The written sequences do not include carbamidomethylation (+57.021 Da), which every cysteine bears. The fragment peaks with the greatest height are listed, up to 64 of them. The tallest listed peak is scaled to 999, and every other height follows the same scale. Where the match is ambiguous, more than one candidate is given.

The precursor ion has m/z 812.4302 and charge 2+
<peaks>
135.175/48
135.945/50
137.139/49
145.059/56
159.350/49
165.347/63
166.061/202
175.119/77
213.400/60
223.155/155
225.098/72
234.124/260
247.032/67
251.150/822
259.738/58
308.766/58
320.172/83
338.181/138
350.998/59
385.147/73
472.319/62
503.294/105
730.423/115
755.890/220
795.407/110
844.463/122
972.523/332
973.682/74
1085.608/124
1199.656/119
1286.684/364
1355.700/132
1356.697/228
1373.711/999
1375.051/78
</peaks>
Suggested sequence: LHSSNLQNNINTLR - 0.99
Calculated mass: 1622.8489 Da | Matched intensity: 74% | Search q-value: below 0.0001 | Protein match: Uncharacterized protein (Fjoh_3598, A5FDW3) | Organism: Flavobacterium johnsoniae | Precursor neutral mass: 1622.846 Da | Stretches of unproven order: N9-I10, N11-L13
Fragment assignments:
<peaks>
135.175/48 "none"
135.945/50 "none"
137.139/49 "none"
145.059/56 "none"
159.350/49 "none"
165.347/63 "none"
166.061/202 "none"
175.119/77 "y1"
213.400/60 "none"
223.155/155 "a2"
225.098/72 "int(HS)"
234.124/260 "none"
247.032/67 "none"
251.150/822 "b2"
259.738/58 "none"
308.766/58 "none"
320.172/83 "b3-H2O"
338.181/138 "b3"
350.998/59 "none"
385.147/73 "none"
472.319/62 "none"
503.294/105 "y4"
730.423/115 "y6"
755.890/220 "y13++"
795.407/110 "none"
844.463/122 "y7"
972.523/332 "y8"
973.682/74 "none"
1085.608/124 "y9"
1199.656/119 "y10"
1286.684/364 "y11"
1355.700/132 "y12-H2O"
1356.697/228 "y12-NH3"
1373.711/999 "y12"
1375.051/78 "none"
</peaks>

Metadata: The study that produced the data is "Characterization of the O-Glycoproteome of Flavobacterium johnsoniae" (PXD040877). Source organism: Flavobacterium johnsoniae UW101. Recorded for this sample: strain: UW101; extract: SDS-PAGE gel bands, trypsin digest. Digestion: trypsin. Instrument: Orbitrap Fusion Lumos.